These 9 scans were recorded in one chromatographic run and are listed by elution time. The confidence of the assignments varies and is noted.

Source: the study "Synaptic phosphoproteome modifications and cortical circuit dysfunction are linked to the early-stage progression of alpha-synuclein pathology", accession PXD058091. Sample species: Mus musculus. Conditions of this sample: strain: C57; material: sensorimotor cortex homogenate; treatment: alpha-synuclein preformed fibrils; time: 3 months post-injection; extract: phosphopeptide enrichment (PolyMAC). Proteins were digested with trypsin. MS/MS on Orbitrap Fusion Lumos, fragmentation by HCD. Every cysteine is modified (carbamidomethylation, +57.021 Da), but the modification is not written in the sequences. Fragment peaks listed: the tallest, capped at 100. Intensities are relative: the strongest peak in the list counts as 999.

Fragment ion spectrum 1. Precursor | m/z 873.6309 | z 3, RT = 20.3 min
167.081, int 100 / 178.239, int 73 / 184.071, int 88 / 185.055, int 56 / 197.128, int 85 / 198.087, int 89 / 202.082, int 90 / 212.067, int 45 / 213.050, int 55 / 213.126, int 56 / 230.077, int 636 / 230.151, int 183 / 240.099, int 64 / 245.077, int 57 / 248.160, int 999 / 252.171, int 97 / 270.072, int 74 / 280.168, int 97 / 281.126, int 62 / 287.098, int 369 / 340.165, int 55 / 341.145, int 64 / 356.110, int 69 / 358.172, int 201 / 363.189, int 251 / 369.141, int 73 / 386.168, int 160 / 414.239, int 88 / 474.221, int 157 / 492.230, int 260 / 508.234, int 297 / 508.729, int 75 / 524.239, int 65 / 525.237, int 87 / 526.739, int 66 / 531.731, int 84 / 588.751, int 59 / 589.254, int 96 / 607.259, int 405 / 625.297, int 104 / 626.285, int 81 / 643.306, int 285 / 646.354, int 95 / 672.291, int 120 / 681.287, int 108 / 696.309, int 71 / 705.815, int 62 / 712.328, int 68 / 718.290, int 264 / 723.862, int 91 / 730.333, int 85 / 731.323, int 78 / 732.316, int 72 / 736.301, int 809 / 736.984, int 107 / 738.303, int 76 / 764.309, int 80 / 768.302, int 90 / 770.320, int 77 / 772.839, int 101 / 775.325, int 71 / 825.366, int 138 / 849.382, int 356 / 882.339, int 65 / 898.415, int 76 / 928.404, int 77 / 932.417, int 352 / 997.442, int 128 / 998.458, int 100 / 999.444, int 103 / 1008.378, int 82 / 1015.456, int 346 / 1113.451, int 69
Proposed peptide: NDGVKESS[Phospho]ES[Phospho]T[Phospho]NTT[Phospho]IEDEDTK
ID confidence: very low
Runners-up: NDGVKESS[Phospho]ES[Phospho]T[Phospho]NT[Phospho]TIEDEDTK, very low; NDGVKESS[Phospho]ES[Phospho]TNT[Phospho]T[Phospho]IEDEDTK, very low; NDGVKESS[Phospho]EST[Phospho]NT[Phospho]T[Phospho]IEDEDTK, very low
The fragments leave the site open.
Marked peaks, taking the likeliest candidate: a2+ = 202.082, b2-H2O+ = 212.067, b2-NH3+ = 213.050, b2+ = 230.077, y2-H2O+ = 230.151, internal ED = 245.077, y2+ = 248.160, b3-NH3+ = 270.072, b3+ = 287.098, a4+ = 358.172, y3+ = 363.189, b4-NH3+ = 369.141, b4+ = 386.168, y4-H2O+ = 474.221, y4+ = 492.230, y5+ = 607.259, b6-H2O+ = 625.297, b6+ = 643.306, b7-H2O+ = 712.328, y6-H2O+ = 718.290, b7+ = 730.333, y6+ = 736.301, y7+ = 849.382, b9-H3PO4+ = 928.404, y8-H3PO4+ = 932.417

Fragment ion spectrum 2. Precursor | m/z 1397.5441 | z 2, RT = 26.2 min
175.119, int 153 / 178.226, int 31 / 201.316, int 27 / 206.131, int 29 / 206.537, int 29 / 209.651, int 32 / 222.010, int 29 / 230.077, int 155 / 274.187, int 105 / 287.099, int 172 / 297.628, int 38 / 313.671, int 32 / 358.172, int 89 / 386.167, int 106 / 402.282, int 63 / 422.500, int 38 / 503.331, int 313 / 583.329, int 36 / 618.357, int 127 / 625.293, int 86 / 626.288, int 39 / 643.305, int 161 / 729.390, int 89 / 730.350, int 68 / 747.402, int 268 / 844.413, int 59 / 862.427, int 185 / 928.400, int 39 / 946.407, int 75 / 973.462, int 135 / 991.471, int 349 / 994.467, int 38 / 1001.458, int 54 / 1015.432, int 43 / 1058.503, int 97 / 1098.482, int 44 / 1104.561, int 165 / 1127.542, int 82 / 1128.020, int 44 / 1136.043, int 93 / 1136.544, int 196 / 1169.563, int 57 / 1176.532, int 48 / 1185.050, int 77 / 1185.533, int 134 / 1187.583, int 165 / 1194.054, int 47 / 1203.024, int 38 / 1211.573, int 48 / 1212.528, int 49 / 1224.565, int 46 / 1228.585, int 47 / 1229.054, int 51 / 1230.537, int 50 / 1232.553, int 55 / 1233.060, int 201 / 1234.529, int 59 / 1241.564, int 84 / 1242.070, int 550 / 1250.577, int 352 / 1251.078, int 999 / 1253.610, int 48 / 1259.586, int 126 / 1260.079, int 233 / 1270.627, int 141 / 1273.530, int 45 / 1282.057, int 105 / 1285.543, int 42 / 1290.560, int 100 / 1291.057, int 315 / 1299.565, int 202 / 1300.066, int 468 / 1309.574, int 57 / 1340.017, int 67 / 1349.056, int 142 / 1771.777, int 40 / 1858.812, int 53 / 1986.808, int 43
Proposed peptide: NDGVKESSES[Phospho]TNT[Phospho]T[Phospho]IEDEDTKVR
ID confidence: very low
Runners-up: NDGVKESSES[Phospho]T[Phospho]NTT[Phospho]IEDEDTKVR, very low; NDGVKESSEST[Phospho]NT[Phospho]T[Phospho]IEDEDTKVR, very low; NDGVKESSES[Phospho]T[Phospho]NT[Phospho]TIEDEDTKVR, very low
The fragments leave the site open.
Protein's organism: Mus musculus
Marked peaks, taking the likeliest candidate: y1+ = 175.119, b2+ = 230.077, y2+ = 274.187, b3+ = 287.099, a4+ = 358.172, b4+ = 386.167, y3+ = 402.282, y4+ = 503.331, y5+ = 618.357, b6-H2O+ = 625.293, b6+ = 643.305, y6-H2O+ = 729.390, y6+ = 747.402, y7-H2O+ = 844.413, y7+ = 862.427, b9-H2O+ = 928.400, b9+ = 946.407, y8-H2O+ = 973.462, y8+ = 991.471, b10-H3PO4+ = 1015.432, y9+ = 1104.561, y10-H3PO4+ = 1187.583

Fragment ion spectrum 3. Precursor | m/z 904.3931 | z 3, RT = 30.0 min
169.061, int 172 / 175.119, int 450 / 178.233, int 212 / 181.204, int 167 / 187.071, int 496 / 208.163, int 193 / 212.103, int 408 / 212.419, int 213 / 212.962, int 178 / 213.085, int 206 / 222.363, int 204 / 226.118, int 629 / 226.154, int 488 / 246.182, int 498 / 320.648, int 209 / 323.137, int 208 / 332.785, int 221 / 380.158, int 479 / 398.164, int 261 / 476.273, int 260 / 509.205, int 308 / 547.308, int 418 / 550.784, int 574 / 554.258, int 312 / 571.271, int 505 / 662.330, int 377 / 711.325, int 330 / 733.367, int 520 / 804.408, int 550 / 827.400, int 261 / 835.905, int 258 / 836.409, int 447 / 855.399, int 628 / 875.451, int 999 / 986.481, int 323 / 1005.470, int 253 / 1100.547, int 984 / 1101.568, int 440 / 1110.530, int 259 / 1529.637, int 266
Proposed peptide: EGAGTEEEGT[Phospho]PKESEPQAAADATEVK
ID confidence: low
Runners-up: EGAGT[Phospho]EEEGTPKESEPQAAADATEVK, very low
The fragments leave the site open.
Protein's organism: Mus musculus
Marked peaks, taking the likeliest candidate: b2-H2O+ = 169.061, b2+ = 187.071, internal PQ = 226.118, internal PK = 226.154, y2+ = 246.182, b5-H2O+ = 398.164, y4+ = 476.273, y5+ = 547.308, y11++ = 550.784, internal PQAAAD = 554.258, internal PKESE = 571.271, y6+ = 662.330, y7+ = 733.367, y8+ = 804.408, y16-NH3++ = 827.400, y16++ = 835.905, y16++ M+1 = 836.409, y9+ = 875.451, y10-NH3+ = 986.481, y11+ = 1100.547

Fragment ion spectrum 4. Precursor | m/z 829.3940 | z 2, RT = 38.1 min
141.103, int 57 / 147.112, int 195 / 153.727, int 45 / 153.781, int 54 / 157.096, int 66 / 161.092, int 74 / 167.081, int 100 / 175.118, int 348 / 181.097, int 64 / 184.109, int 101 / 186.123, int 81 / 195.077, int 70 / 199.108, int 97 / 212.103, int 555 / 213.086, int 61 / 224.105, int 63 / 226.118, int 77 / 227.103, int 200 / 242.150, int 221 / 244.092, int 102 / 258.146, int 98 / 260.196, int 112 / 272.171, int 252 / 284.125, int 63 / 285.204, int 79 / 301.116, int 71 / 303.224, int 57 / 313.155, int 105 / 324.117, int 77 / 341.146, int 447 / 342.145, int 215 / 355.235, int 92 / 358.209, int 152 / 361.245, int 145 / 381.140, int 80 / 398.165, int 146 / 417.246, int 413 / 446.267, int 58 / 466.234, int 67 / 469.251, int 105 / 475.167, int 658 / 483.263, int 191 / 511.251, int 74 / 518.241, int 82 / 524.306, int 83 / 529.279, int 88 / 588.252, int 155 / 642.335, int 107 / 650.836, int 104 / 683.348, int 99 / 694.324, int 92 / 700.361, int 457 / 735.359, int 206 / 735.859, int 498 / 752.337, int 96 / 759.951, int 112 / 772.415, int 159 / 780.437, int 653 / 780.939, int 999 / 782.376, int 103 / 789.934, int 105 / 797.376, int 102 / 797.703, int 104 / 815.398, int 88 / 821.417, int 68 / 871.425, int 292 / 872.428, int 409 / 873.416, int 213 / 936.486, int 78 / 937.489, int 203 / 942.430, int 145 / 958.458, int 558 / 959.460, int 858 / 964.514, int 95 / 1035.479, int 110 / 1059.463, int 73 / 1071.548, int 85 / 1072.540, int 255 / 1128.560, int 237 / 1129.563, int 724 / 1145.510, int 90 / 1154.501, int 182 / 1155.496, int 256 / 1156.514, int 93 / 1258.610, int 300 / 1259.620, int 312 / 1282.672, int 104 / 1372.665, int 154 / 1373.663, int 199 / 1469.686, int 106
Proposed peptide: TSPNEGLSGN[Deamidated]PADLER
ID confidence: high
Intensity explained: 32%
Protein's organism: Mus musculus
Order not fixed by the main ion series: T1-S2, P11-D13, L14-E15
Marked peaks: a2+ = 161.092, y1+ = 175.118, a3+ = 258.146, internal N[Deamidated]PA = 284.125, internal NEG = 301.116, y3+ = 417.246, y6-NH3+ = 683.348, y6+ = 700.361, y14++ = 735.359, y7-H2O+ = 797.376, y7+ = 815.398, y8+ = 872.428, y9-NH3+ = 942.430, y9+ = 959.460, y10+ = 1072.540, y11+ = 1129.563, y12+ = 1258.610, y12+ M+1 = 1259.620, y13+ = 1372.665, y13+ M+1 = 1373.663, y14+ = 1469.686

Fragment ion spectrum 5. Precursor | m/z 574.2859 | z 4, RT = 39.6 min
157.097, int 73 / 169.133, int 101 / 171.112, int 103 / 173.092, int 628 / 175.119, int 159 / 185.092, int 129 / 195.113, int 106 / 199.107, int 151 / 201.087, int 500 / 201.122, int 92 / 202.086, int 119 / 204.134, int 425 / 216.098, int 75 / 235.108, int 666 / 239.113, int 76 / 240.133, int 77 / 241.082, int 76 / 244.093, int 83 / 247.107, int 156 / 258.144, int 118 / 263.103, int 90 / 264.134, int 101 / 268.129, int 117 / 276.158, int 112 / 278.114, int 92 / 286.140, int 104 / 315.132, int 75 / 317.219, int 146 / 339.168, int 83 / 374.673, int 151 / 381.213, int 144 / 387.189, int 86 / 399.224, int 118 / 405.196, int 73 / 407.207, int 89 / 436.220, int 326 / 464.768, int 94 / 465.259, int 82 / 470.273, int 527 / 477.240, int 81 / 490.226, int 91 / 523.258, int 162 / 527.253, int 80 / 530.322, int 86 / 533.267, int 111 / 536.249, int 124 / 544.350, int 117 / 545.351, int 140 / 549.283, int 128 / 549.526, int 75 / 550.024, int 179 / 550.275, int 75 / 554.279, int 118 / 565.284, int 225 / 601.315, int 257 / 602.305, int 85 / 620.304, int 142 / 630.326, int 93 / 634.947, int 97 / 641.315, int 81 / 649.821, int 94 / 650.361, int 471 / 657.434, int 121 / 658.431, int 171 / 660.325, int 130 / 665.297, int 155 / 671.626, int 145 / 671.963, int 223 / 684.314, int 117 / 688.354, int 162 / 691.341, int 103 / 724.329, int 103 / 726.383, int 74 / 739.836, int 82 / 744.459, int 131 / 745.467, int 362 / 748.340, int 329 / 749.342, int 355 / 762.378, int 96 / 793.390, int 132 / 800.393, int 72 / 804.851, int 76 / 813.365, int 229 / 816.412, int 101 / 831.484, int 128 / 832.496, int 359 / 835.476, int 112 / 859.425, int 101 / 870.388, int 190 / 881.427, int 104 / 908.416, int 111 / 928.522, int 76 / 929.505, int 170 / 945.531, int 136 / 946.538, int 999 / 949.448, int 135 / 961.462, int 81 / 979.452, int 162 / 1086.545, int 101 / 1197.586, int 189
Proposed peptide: PPPSGPPSAAHTPFHQSPVEEK
ID confidence: high
Intensity explained: 19%
Protein's organism: Mus musculus
Order not fixed by the main ion series: P3-G5, S8-A10, P13-F14, P18-V19, E21-K22
Marked peaks: b2+ = 195.113, y2-H2O+ = 258.144, y2+ = 276.158, y3-H2O+ = 387.189, y3+ = 405.196, b5+ = 436.220, y8++ = 477.240, b6+ = 533.267, b12++ = 549.283, y21++++ = 550.024, y21++++ M+1 = 550.275, b17+++ = 565.284, y5+ = 601.315, y17+++ = 620.304, b7+ = 630.326, y11-NH3++ = 641.315, y11++ = 649.821, y6+ = 688.354, y7+ = 816.412, b10+ = 859.425, y16++ = 881.427, y18-H2O++ = 949.448, y10+ = 1197.586

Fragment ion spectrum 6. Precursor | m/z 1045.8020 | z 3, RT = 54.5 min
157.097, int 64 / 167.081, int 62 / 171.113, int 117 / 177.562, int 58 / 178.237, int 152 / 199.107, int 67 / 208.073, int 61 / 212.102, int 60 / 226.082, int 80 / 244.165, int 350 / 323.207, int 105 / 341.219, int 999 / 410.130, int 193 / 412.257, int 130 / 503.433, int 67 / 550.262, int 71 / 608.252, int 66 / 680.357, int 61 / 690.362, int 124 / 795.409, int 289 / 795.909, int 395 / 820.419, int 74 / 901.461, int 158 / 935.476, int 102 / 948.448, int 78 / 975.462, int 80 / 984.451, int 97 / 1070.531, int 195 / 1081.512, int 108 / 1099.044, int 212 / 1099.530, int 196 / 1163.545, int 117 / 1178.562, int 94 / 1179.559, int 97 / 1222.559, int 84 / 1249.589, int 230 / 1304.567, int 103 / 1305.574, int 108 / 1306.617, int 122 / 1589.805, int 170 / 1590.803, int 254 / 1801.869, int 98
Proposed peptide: QNSDPTSEGPGPS[Phospho]PNPPSWVRPDNEAPPK as its M+1 isotope
ID confidence: low
Runners-up: QNSDPTSEGPGPS[Phospho]PN[Deamidated]PPSWVRPDNEAPPK, very low
The 1 Da shift has two readings: isotope or deamidation.
Marked peaks, taking the likeliest candidate: y3++ = 171.113, internal GPG = 212.102, b2-NH3+ = 226.082, y2+ = 244.165, y3-H2O+ = 323.207, y3+ = 341.219, y4+ = 412.257, y14++ = 795.409, y14++ M+1 = 795.909, y17-H3PO4++ = 935.476, y17-H2O++ = 975.462, y17++ = 984.451, y14+ = 1589.805, y14+ M+1 = 1590.803

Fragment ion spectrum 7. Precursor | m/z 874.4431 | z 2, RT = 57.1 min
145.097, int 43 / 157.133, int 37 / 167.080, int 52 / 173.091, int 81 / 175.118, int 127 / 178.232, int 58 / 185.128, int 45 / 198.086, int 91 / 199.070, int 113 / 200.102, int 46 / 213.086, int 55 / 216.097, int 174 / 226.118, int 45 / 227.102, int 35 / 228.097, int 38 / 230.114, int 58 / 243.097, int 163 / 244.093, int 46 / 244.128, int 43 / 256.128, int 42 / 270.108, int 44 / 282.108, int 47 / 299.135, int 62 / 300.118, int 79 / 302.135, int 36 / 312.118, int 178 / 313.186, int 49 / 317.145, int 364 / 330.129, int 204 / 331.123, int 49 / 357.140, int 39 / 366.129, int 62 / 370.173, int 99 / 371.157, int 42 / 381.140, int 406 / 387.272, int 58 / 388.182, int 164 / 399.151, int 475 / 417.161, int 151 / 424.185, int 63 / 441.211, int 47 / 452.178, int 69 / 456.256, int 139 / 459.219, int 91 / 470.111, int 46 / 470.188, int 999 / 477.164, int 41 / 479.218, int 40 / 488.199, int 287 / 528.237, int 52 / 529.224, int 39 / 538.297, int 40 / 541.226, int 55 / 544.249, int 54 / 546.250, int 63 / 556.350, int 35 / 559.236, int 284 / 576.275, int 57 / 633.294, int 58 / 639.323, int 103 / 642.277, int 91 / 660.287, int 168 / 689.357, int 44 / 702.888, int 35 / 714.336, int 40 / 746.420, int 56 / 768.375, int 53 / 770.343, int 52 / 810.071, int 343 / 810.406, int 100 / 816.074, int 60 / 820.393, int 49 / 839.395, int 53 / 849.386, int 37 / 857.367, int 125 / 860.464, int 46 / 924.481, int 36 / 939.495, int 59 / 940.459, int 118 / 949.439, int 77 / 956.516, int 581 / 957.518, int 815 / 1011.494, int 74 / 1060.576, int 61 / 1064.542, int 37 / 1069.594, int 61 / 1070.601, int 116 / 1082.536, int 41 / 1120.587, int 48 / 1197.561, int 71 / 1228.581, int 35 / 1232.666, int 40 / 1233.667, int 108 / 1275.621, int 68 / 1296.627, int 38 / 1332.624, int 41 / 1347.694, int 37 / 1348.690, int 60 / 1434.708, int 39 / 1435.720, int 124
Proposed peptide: IAQSDYIPTQQ[Deamidated]DVLR
ID confidence: low
Runners-up: IAQSDYIPTQ[Deamidated]QDVLR, low
The fragments leave the site open.
Protein's organism: Mus musculus
Marked peaks, taking the likeliest candidate: a2+ = 157.133, y1+ = 175.118, b2+ = 185.128, b3+ = 313.186, y3+ = 387.272, b6-H2O+ = 660.287, y7+ = 860.464, y8-H2O+ = 939.495, y8-NH3+ = 940.459, y8+ = 957.518, y9+ = 1070.601, b11-H2O+ = 1228.581, y10+ = 1233.667, y11+ = 1348.690, y12+ = 1435.720

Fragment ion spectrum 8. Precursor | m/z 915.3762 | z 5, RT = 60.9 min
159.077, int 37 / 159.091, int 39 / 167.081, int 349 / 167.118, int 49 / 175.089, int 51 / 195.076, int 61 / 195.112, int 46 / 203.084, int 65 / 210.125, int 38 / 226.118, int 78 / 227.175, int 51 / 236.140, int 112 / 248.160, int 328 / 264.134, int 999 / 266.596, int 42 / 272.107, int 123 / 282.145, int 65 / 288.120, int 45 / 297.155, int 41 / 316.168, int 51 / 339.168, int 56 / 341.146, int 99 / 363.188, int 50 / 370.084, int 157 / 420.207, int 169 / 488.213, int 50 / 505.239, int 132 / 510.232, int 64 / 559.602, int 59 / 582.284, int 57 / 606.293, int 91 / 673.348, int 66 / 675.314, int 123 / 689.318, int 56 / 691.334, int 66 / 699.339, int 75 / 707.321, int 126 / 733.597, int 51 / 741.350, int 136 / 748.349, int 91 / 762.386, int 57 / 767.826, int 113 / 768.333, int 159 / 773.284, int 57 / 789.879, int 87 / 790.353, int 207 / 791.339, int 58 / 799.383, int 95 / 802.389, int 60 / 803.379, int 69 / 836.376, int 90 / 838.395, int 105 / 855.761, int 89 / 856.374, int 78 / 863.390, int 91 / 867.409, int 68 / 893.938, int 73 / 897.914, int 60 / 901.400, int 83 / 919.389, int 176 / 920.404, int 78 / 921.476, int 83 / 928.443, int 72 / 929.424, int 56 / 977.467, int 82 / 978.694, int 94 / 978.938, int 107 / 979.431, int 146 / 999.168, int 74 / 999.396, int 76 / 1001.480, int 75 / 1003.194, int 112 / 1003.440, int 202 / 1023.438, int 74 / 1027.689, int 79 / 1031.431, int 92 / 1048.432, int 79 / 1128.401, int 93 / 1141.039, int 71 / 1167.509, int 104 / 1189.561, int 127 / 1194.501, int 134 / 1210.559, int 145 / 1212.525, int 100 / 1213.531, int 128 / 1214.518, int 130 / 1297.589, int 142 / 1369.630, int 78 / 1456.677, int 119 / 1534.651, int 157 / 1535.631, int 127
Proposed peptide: MAS[Phospho]PPPSGPPSAAHT[Phospho]PFHQSPVEEKSEPQDFQEDS[Phospho]WGDTK
ID confidence: low
Runners-up: MAS[Phospho]PPPSGPPSAAHTPFHQS[Phospho]PVEEKSEPQDFQEDS[Phospho]WGDTK, very low; MAS[Phospho]PPPSGPPS[Phospho]AAHTPFHQSPVEEKSEPQDFQEDS[Phospho]WGDTK, very low
The fragments leave the site open.
Marked peaks, taking the likeliest candidate: W immonium = 159.091, a2+ = 175.089, b2+ = 203.084, y2+ = 248.160, internal PPS-H2O = 264.134, b3-H3PO4+ = 272.107, internal PPS = 282.145, internal PPSG = 339.168, internal PQD = 341.146, y3+ = 363.188, b3+ = 370.084, y4+ = 420.207, internal PQDF = 488.213, y5+ = 606.293, y6-H3PO4+ = 675.314, b8-H3PO4+ = 707.321, y13-H3PO4++ = 767.826, y13-H3PO4++ M+1 = 768.333, y6+ = 773.284, y8-H3PO4+ = 919.389, b19-H3PO4++ = 979.431, b10+ = 999.396, y9-NH3+ = 1128.401, y10-H3PO4+ = 1194.501, y13-H3PO4+ = 1534.651

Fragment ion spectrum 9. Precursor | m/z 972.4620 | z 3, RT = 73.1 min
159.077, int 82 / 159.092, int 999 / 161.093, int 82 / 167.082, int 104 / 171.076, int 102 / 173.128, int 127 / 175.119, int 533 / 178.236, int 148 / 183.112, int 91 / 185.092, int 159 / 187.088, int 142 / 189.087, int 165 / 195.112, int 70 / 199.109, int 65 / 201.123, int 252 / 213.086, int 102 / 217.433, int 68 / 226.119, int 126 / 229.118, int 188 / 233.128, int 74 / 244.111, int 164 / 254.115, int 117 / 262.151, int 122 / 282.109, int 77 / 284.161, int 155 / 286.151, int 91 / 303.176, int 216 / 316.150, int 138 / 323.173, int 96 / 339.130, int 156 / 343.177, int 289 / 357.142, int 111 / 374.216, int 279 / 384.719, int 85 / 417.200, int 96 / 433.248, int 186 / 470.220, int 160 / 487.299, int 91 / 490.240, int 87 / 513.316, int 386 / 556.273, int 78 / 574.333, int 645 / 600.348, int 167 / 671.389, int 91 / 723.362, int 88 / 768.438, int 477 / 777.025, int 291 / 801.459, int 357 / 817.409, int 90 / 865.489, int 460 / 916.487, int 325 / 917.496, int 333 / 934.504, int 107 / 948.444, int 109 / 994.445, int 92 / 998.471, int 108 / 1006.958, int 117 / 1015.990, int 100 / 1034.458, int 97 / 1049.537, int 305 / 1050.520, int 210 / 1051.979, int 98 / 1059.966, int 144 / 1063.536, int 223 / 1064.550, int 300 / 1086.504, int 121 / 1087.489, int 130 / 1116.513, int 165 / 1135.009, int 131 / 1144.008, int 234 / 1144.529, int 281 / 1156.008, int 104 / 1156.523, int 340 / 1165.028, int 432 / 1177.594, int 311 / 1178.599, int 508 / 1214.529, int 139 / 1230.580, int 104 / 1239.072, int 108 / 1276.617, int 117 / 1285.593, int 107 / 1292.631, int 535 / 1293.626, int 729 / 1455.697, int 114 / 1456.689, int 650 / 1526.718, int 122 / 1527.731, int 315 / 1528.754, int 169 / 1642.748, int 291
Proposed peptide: EVSPYFKNSAGGTSVGWDS[Phospho]PPASPLQR as its M+1 isotope
ID confidence: fairly high
Intensity explained: 36%
Protein's organism: Mus musculus
Order not fixed by the main ion series: E1-V2, P4-S19, P24-L25
Marked peaks: W immonium = 159.092, y1+ = 175.119, a2+ = 201.123, b2+ = 229.118, internal VSP = 284.161, y2-NH3+ = 286.151, y2+ = 303.176, b3+ = 316.150, internal VGW = 343.177, y7++ = 384.719, y8++ = 433.248, y4+ = 513.316, y5+ = 600.348, y6+ = 671.389, y7+ = 768.438, y8+ = 865.489, y9-H3PO4+ = 934.504, b8-NH3+ = 948.444, y10-H3PO4+ = 1049.537, y21-H2O++ = 1087.489, y12-H3PO4+ = 1292.631, y12-H3PO4+ M+1 = 1293.626